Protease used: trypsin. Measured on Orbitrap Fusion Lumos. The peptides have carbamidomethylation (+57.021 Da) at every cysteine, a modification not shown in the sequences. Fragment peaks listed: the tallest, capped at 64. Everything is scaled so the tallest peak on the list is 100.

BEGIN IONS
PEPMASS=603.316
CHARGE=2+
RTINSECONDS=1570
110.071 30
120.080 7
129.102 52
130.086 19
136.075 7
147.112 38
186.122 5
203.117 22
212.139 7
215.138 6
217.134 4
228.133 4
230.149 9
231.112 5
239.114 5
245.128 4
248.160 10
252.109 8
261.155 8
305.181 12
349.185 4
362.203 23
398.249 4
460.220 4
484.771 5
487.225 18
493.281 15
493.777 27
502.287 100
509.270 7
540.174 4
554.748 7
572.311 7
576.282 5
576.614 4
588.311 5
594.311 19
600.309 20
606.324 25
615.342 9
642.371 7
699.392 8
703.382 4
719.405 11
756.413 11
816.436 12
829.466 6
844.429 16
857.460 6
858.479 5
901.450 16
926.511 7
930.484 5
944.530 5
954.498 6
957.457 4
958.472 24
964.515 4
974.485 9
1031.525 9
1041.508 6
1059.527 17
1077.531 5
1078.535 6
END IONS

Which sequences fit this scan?
SDQRLPFGGTK
Probability: 0.99

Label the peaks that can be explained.
147.112 → y(1)
248.160 → y(2)
305.181 → y(3)
362.203 → y(4)
509.270 → y(5)
606.324 → y(6)
719.405 → y(7)
502.287 → y(9)++
487.225 → b(4)
600.309 → b(5)
349.185 → b(6)++
844.429 → b(7)
901.450 → b(8)
958.472 → b(9)
1059.527 → b(10)
129.102 → y(1)-H2O
130.086 → y(1)-NH3
230.149 → y(2)-H2O
588.311 → y(6)-H2O
858.479 → y(8)-NH3
493.281 → y(9)-H2O++
493.777 → y(9)-NH3++
1041.508 → b(10)-H2O
572.311 → a(5)
816.436 → a(7)
930.484 → a(9)
1031.525 → a(10)
594.311 → prec-H2O++
217.134 → PF-CO internal
245.128 → PF internal
398.249 → QRL internal
460.220 → PFGGT internal
120.080 → immonium F

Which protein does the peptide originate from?
Aldehyde dehydrogenase (Fjoh_4244, A5FC19), residues 415 to 425.

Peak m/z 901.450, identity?
m/z 901.450 = b(8); the first 8 residues (SDQRLPFG), charge 1+.